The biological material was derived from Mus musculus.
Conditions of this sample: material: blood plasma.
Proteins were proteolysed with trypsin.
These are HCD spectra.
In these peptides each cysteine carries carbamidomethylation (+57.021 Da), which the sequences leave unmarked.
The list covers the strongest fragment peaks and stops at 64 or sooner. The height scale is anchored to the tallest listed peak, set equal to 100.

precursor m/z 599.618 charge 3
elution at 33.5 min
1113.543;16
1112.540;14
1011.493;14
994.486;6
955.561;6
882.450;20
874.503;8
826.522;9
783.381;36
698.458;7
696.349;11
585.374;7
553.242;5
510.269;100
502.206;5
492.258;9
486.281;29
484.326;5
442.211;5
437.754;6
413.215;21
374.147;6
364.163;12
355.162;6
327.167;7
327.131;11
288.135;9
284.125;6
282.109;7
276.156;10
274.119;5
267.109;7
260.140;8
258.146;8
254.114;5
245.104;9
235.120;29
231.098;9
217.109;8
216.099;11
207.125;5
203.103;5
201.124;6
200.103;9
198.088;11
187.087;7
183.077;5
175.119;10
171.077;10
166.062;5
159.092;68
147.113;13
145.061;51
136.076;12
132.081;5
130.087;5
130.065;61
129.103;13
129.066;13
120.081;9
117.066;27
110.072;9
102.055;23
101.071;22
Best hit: SGAQ(-17.03)ATWTEVSWPHEK (prob. 0.40)
Peak identities: y1 at 147.113, y2 at 276.156, y3 at 413.215, y4 at 510.269, y5 at 696.349, y6 at 783.381, y7 at 882.450, y8 at 1011.493, y9 at 1112.540, b2 at 145.061, b3 at 216.099, b4 at 327.131, y1-H2O at 129.103, y1-NH3 at 130.087, y2-H2O at 258.146, y4-H2O at 492.258, b3-H2O at 198.088, a2 at 117.066, int. GA-CO at 101.071, int. GA at 129.066, int. AQ(-17.03) at 183.077, int. TE-CO at 203.103, int. PH-CO at 207.125, int. TE at 231.098, int. PH at 235.120, int. AQ(-17.03)A at 254.114, int. TW-CO at 260.140, int. HE at 267.109, int. SW at 274.119, int. Q(-17.03)AT at 284.125, int. TW at 288.135, int. AQ(-17.03)AT at 355.162, int. PHE at 364.163, E immonium at 102.055, H immonium at 110.072, W immonium at 159.092, y9 isotope at 1113.543